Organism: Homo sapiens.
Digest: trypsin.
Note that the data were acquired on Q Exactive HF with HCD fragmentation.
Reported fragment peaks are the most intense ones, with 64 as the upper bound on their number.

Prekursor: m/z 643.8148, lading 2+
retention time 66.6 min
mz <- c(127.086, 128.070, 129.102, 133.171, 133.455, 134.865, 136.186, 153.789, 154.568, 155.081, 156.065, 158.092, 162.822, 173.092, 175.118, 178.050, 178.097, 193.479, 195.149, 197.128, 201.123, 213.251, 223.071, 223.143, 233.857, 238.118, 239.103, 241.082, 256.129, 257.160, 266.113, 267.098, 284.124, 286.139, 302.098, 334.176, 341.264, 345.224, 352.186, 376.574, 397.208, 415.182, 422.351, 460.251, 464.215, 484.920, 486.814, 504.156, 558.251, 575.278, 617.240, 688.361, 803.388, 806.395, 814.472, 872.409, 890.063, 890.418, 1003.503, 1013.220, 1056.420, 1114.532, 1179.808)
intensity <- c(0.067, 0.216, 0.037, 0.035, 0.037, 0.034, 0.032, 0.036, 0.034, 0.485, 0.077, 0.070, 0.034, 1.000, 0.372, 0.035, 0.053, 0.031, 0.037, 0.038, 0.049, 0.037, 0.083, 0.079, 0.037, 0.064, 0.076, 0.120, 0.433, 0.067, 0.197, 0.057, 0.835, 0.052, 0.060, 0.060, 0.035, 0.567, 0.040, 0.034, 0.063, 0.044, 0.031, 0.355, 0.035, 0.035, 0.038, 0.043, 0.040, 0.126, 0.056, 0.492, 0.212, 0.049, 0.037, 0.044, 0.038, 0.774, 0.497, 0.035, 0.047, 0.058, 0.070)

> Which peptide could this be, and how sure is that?
[Delta:H(2)C(2)]-EQISDIDDAVR (90%)

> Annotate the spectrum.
[(175.118, "y1"), (345.224, "y3"), (460.251, "y4"), (575.278, "y5"), (688.361, "y6"), (803.388, "y7"), (890.418, "y8"), (1003.503, "y9"), (156.065, "b1"), (284.124, "b2"), (397.208, "b3"), (158.092, "y1-NH3"), (257.160, "y2-NH3"), (558.251, "y5-NH3"), (872.409, "y8-H2O"), (1114.532, "y10-NH3"), (266.113, "b2-H2O"), (267.098, "b2-NH3"), (128.070, "a1"), (256.129, "a2"), (201.123, "int. IS"), (286.139, "int. DAV"), (302.098, "int. DDA"), (415.182, "int. IDDA")]

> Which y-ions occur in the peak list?
y1, y3, y4, y5, y6, y7, y8 and y9.

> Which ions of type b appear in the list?
b1, b2 and b3.